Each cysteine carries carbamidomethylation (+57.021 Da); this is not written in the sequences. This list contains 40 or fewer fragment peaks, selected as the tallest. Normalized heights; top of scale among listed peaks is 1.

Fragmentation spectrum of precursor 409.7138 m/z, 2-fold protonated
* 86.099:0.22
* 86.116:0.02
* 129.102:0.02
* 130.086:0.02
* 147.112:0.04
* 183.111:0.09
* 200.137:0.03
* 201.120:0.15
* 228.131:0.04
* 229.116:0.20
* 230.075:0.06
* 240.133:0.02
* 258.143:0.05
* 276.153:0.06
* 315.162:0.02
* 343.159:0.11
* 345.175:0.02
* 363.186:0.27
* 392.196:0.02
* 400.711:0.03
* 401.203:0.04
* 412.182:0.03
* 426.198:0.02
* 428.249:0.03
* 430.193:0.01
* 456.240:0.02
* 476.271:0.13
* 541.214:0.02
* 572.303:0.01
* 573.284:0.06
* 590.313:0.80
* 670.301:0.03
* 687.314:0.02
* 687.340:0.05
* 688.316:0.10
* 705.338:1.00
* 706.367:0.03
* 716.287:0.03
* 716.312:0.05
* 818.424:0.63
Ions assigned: {"129.102": "y1-H2O", "130.086": "y1-NH3", "147.112": "y1", "200.137": "internal NL-CO", "201.120": "a2", "228.131": "internal NL", "229.116": "b2", "230.075": "internal DN", "258.143": "y2-H2O", "276.153": "y2", "315.162": "a3", "343.159": "b3", "345.175": "y3-H2O", "363.186": "y3", "400.711": "precursor-H2O 2+", "401.203": "precursor-NH3 2+", "428.249": "a4", "430.193": "internal DNLS", "456.240": "b4", "476.271": "y4", "572.303": "y5-H2O", "573.284": "y5-NH3", "590.313": "y5", "688.316": "y6-NH3", "705.338": "y6", "818.424": "precursor"}
Peptide call: LDNLSEK (prob. 0.50); alternatively IDNLSEK (prob. 0.50)
Leucine and isoleucine cannot be told apart here.
Precursor neutral mass: 817.413 Da

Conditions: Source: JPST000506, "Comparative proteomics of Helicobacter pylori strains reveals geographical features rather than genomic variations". Conditions of this sample: organism: Helicobacter pylori. Proteins were proteolysed with trypsin.